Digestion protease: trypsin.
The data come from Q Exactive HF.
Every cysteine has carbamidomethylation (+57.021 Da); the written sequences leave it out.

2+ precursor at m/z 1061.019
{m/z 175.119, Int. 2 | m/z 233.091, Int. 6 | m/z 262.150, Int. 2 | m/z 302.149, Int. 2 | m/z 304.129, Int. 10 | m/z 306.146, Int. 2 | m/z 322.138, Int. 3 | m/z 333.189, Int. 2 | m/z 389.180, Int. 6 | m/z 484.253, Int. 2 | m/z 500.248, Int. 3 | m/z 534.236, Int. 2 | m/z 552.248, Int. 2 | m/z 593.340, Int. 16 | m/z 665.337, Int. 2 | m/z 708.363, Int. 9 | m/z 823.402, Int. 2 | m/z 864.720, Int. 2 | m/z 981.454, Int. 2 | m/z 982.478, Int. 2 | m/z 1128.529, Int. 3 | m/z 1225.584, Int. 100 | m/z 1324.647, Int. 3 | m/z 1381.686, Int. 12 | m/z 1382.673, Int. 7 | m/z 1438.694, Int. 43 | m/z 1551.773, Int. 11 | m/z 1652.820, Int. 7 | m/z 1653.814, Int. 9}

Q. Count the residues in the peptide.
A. Residue count: 20.

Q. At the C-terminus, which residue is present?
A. Residue: arginine (R).

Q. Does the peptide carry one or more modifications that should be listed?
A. None.

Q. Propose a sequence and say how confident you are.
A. YSAFTIGGVPFSADDFLASR
Est. probability: 0.99
Close rivals: none

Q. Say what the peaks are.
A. 175.119 y1; 233.091 b2-H2O; 262.150 y2; 304.129 b3-H2O; 306.146 int. SAF; 322.138 b3; 333.189 y3; 552.248 b5-H2O; 593.340 y5; 665.337 b6-H2O; 708.363 y6; 823.402 y7; 981.454 y9; 1128.529 y10; 1225.584 y11; 1324.647 y12; 1381.686 y13; 1438.694 y14; 1551.773 y15; 1652.820 y16; 1653.814 y16 iso1

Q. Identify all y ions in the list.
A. y1, y2, y3, y5, y6, y7, y9, y10, y11, y12, y13, y14, y15 and y16.

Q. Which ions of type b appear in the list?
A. b3.